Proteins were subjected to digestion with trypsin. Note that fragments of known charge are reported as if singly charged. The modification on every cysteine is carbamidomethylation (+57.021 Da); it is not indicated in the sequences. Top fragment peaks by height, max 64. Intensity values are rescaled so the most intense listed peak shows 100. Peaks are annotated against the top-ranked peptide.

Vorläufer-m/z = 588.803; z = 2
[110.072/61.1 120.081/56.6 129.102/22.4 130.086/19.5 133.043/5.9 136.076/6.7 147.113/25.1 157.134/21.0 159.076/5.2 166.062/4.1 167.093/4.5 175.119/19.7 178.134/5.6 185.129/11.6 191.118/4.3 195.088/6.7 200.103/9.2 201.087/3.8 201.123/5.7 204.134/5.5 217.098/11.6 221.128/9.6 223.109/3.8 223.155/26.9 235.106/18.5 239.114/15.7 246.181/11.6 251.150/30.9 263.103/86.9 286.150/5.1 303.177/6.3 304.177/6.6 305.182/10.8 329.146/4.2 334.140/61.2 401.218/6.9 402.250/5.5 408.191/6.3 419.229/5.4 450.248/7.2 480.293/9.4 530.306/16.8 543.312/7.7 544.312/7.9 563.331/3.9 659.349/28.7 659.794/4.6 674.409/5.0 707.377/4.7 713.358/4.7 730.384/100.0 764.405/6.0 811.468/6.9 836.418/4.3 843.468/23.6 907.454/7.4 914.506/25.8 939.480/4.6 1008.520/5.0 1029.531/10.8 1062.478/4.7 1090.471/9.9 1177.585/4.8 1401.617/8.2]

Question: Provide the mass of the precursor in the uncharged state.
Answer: Subtract 1.00728 from the m/z and multiply the result by 2: 1175.591 Da.

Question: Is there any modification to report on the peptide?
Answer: No reportable modification.

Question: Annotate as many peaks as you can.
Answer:
- 120.081: imm. F
- 157.134: internal AI-CO
- 175.119: y1
- 185.129: internal AI
- 201.087: internal AE
- 235.106: a2
- 263.103: b2
- 286.150: y2-NH3
- 303.177: y2
- 329.146: internal AEQ
- 334.140: b3
- 402.250: y3
- 530.306: y4
- 659.349: y5
- 713.358: y6-NH3
- 730.384: y6
- 843.468: y7
- 914.506: y8
- 1029.531: y9

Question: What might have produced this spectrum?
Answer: FDAIAEQVQR (prob. 0.99)

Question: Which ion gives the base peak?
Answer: The identity of the m/z 730.384 peak is y6: the last 6 residues (AEQVQR), charge 1+.